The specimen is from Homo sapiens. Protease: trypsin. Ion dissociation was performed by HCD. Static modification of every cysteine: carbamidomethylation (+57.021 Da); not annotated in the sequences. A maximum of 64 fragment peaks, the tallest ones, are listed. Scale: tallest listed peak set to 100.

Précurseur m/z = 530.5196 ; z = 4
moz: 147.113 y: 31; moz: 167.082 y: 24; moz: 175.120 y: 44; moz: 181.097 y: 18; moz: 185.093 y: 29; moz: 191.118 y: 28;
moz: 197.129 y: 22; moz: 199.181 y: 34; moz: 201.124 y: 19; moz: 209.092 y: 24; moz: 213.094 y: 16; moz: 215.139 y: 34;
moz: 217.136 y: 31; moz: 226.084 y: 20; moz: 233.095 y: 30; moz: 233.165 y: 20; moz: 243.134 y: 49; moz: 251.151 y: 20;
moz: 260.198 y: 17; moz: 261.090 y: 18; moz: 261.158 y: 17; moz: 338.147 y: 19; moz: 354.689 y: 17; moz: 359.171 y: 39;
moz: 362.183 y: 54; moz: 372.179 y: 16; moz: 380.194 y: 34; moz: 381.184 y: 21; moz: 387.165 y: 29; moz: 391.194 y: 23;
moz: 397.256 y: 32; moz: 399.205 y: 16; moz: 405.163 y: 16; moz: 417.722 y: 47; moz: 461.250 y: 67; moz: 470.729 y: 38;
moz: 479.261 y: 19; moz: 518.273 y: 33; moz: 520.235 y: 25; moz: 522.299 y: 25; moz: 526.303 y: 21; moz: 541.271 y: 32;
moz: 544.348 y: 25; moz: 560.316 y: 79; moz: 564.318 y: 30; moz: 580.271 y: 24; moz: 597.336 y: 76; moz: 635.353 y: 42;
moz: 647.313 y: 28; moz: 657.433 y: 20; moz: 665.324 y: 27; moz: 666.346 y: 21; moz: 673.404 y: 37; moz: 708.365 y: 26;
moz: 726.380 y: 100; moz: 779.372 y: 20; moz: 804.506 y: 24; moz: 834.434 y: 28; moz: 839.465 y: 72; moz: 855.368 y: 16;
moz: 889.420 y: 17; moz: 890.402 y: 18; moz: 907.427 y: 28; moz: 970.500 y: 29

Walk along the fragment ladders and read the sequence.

Neutral precursor mass: 2118.049 Da, from m/z 530.5196 at charge 4+.

Start at 19.018 (water plus a proton) and follow the y series from the C-terminus:
y1 147.113: +128.095 = K
y2 260.198: +113.085 = L/I
y3 397.256: +137.058 = H
y4 526.303: +129.047 = E
y5 597.336: +71.033 = A
y6 726.380: +129.044 = E
y7 839.465: +113.085 = L/I
y8 970.500: +131.035 = M
MH+ minus the last y ion: 1148.56 = an open gap

From the N-terminus, the b series, with one proton (1.007) as its origin:
b2 243.134: +242.127 = a mass that would fit E + L/I, or K + N
b3 380.194: +137.060 = H
b4 479.261: +99.067 = V
b ion 665.324: +186.063 = a mass that would fit W, or A + D, or E + G
b ion 779.372: +114.048 = N
b ion 907.427: +128.055 = Q

b 907.427 plus y 970.500 differs from the neutral mass plus two protons by 242.14 = a mass that would fit E + L/I, or K + N

Sequence with mass gaps: [242.127]HV[186.063]NQ[242.14]MLEAEHLK. I and L are not distinguished.

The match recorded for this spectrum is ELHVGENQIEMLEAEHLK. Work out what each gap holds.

242.127: EL, 242.127 by calculation
186.063: GE, 186.064 by calculation
242.14: IE, 242.127 by calculation
Peptide mass: 2118.042 Da (calculated).

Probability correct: 99%
Annotated peaks: y1 +K at 147.113, y2 +L at 260.198, y3 +H at 397.256, y4 +E at 526.303, y5 +A at 597.336, y6 +E at 726.380, y7 +L at 839.465, y8 +M at 970.500, b2 +EL at 243.134, b3 +H at 380.194, b4 +V at 479.261, b6 +GE at 665.324, b7 +N at 779.372, b8 +Q at 907.427, y6-H2O at 708.365, y6-H2O^2+ at 354.689, y9-H2O^2+ at 541.271, b3-H2O at 362.183, b4-H2O at 461.250, b5-H2O at 518.273, b6-H2O at 647.313, b7-H2O^2+ at 381.184, b8-H2O at 889.420, b8-NH3 at 890.402, a2 at 215.139, int(EM-CO) at 233.095, int(LH) at 251.151, int(EM) at 261.090, int(AEH) at 338.147